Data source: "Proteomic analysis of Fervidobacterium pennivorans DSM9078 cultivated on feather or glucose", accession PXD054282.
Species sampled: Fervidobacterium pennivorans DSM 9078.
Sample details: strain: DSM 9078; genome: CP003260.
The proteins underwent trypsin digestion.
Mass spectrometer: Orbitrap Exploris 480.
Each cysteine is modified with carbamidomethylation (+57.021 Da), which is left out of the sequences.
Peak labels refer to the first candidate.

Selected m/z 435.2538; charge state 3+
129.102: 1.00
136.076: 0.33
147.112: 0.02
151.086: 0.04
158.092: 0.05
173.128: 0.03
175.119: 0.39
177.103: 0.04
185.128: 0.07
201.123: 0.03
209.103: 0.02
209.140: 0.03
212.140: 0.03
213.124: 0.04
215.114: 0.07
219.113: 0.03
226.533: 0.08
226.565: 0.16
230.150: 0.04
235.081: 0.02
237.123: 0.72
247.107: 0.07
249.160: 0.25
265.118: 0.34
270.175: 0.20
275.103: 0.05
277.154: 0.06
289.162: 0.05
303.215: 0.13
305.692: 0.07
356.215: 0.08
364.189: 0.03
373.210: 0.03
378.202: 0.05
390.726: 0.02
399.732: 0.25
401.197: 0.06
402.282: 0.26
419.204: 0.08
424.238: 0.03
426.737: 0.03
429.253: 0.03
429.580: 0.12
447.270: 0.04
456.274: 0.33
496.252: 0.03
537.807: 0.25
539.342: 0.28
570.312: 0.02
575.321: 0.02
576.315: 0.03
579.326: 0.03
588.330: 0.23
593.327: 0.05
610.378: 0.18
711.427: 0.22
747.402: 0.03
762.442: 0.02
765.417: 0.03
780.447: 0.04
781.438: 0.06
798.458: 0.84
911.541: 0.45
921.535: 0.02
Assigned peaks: imm. Y at 136.076, y1-NH3+ at 158.092, internal LS-CO at 173.128, y1+ at 175.119, internal LS at 201.123, internal AH at 209.103, b2-H2O+ at 212.140, b2-NH3+ at 213.124, b2+ at 230.150, internal TY-CO at 237.123, internal TY-H2O at 247.107, internal YL-CO at 249.160, internal TY at 265.118, y4++ at 270.175, internal YL at 277.154, y2+ at 303.215, y5++ at 305.692, y6++ at 356.215, internal YLS at 364.189, internal LSTA at 373.210, internal TYL at 378.202, y7-H2O++ at 390.726, y7++ at 399.732, y3+ at 402.282, precursor-H2O+++ at 429.253, precursor-NH3+++ at 429.580, y8-H2O++ at 447.270, y8++ at 456.274, y9++ at 537.807, y4+ at 539.342, b5-H2O+ at 575.321, y10-H2O++ at 579.326, y10++ at 588.330, b5+ at 593.327, y5+ at 610.378, y6+ at 711.427, b7-H2O+ at 747.402, b7+ at 765.417, y7-H2O+ at 780.447, y7-NH3+ at 781.438, y7+ at 798.458, y8+ at 911.541
Sequences that fit:
  KTYLSTAHVKR, 0.99
Modified residues: none
Elemental formula: C58H98N18O16
Explained intensity: 77%
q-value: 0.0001
Protein match: Glycosyltransferase (Ferpe_0502, H9UAU7)
Protein's organism: Fervidobacterium pennivorans
Precursor neutral mass: 1302.740 Da
Order taken from the database: none